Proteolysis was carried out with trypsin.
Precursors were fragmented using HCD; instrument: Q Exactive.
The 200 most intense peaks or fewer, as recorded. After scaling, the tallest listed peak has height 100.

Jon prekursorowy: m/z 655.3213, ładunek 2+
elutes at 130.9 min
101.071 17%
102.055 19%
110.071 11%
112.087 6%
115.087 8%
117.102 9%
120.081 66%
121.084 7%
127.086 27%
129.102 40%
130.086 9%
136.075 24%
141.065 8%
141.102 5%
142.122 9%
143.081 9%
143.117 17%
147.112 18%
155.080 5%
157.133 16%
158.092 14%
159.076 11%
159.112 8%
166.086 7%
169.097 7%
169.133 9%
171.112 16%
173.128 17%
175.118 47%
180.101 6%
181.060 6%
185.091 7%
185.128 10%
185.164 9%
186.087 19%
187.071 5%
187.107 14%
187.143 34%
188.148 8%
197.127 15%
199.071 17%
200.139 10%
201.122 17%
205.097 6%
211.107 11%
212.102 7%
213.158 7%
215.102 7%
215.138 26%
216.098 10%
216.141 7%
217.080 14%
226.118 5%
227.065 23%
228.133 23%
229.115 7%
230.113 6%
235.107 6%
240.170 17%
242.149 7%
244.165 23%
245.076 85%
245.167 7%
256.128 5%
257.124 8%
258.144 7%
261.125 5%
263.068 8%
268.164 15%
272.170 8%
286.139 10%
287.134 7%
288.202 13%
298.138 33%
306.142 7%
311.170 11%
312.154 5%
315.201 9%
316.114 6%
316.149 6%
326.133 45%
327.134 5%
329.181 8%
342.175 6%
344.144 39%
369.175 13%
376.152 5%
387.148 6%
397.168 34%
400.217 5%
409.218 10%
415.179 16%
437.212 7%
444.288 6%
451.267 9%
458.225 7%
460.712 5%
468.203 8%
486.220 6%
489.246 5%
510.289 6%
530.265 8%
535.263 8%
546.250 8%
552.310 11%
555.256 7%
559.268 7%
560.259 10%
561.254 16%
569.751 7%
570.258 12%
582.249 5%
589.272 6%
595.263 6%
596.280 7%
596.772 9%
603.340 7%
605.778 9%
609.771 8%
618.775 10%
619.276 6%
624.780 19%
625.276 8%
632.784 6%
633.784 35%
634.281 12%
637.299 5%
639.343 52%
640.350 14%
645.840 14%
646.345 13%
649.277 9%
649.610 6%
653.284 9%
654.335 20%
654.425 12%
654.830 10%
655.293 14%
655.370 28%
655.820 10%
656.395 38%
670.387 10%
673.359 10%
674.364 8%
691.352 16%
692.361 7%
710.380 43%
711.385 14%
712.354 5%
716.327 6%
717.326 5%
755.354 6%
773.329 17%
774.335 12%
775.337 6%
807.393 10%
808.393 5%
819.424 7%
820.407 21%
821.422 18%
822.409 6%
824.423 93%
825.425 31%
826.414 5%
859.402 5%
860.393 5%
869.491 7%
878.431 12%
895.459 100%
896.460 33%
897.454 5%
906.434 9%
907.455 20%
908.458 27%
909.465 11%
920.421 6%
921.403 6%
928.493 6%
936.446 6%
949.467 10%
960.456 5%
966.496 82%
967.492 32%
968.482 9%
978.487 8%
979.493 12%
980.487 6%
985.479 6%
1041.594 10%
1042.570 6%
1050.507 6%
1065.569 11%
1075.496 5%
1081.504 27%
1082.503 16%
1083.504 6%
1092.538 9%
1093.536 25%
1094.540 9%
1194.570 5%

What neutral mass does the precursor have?
Mass (neutral) 1308.628 Da, computed as (m/z − 1.00728) × 2.

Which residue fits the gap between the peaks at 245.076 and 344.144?
Spacing 99.068 -> valine (V), residue mass 99.068.

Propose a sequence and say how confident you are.
* EDVAANASTYLR | confident, 99%

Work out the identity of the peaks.
y8: 895.459
y7: 824.423
b2: 245.076
y9: 966.496
y5: 639.343
y1: 175.118
b3-H2O: 326.133
y6: 710.380
b3: 344.144
b4-H2O: 397.168
y8 isotope: 896.460
y9 isotope: 967.492
y7 isotope: 825.425
Y immonium: 136.075
b2-H2O: 227.065
int AN: 186.087
a1: 102.055
int VA-CO: 143.117
int VA: 171.112
b4: 415.179
int DV-CO: 187.107
y1-NH3: 158.092
y6 isotope: 711.385
y5 isotope: 640.350
a2: 217.080
y2: 288.202
y8-NH3: 878.431
y4: 552.310
y10: 1065.569
int AS: 159.076
y9-NH3: 949.467
int DVA: 286.139
y7-NH3: 807.393
y3: 451.267
int AA: 143.081
b7-H2O: 653.284
int AS-H2O: 141.065
int AA-CO: 115.087
int AAN: 257.124
b5-H2O: 468.203
int DV: 215.102
a5: 458.225
int VAA: 242.149
a3: 316.149
b5: 486.220
R-NH3 immonium: 112.087
b3-H2O isotope: 327.134
b6-H2O: 582.249
y7-NH3 isotope: 808.393